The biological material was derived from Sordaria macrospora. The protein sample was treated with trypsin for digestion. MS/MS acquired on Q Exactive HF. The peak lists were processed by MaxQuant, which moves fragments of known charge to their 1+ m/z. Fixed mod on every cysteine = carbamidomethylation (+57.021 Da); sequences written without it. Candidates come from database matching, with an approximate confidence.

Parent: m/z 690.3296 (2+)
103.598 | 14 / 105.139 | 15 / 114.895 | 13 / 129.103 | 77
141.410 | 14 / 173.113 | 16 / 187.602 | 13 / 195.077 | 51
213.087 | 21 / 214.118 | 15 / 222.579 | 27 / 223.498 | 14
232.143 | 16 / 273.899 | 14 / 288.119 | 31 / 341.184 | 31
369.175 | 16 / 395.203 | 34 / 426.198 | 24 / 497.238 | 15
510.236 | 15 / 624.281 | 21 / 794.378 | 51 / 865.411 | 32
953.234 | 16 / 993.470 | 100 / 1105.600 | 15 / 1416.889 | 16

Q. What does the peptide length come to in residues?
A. Residues: 14.

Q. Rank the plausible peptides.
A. ETGVGAAGLNDYGR
Reliability: 99%

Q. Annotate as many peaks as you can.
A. b2-H2O (213.087) | internal GVG (214.118) | y2 (232.143) | b3 (288.119) | b4-H2O (369.175) | y3 (395.203) | b5-H2O (426.198) | y10²⁺ (497.238) | y4 (510.236) | y5 (624.281) | y7 (794.378) | y8 (865.411) | y10 (993.470)

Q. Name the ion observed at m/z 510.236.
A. Identity of m/z 510.236: y4 - the last 4 residues (DYGR), charge 1+.

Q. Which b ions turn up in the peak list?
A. b3.

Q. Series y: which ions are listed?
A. y2, y3, y4, y5, y7, y8 and y10.